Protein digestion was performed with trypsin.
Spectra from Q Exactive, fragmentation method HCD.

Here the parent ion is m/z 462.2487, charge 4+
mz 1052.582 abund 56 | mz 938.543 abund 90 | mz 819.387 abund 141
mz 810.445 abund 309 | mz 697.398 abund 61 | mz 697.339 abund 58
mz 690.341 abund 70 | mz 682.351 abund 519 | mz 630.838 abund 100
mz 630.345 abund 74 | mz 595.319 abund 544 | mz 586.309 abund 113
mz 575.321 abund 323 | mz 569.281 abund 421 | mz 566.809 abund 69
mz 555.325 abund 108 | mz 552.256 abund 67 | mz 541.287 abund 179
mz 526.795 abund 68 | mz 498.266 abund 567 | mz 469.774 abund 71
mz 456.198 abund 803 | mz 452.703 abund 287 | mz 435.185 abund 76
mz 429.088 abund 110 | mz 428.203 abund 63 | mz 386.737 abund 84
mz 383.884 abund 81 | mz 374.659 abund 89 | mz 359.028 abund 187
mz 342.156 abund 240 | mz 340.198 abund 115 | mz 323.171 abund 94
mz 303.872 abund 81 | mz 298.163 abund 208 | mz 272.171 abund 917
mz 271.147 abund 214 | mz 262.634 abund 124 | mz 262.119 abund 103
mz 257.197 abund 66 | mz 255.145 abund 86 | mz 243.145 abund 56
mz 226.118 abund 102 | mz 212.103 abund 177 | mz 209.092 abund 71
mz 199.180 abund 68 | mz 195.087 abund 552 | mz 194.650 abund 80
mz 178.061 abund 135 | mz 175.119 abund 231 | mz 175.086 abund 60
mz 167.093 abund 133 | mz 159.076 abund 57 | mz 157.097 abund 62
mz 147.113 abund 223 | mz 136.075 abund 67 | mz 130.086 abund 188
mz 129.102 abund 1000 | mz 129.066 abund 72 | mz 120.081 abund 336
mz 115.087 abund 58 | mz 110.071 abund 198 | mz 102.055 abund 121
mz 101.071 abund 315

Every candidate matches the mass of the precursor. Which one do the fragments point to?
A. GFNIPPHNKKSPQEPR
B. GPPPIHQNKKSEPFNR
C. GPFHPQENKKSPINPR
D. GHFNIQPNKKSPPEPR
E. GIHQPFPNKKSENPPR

(D)
Matched ions (b and y): 2 for A, 1 for B, 2 for C, 18 for D and 3 for E.

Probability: 99%
Marked peaks: {"272.17": "y2", "456.20": "b4", "498.27": "y4", "195.09": "b2", "595.32": "y5", "682.35": "y6", "569.28": "b5", "120.08": "imm. F", "575.32": "y10++", "101.07": "imm. Q", "810.45": "y7", "342.16": "b3", "175.12": "y1", "298.16": "y5++", "110.07": "imm. H", "541.29": "a5", "212.10": "internal PN", "167.09": "a2", "102.06": "imm. E", "340.20": "internal PNK", "555.33": "internal PNKKS", "262.12": "internal FN", "226.12": "internal QP", "630.84": "y11-NH3++", "938.54": "y8", "255.15": "y2-NH3", "383.88": "y10+++", "630.35": "y11-H2O++", "469.77": "y8++", "566.81": "y10-NH3++", "526.80": "y9++", "552.26": "b5-NH3", "257.20": "internal KK", "428.20": "a4", "697.34": "b6", "243.15": "internal NK", "1052.58": "y9"}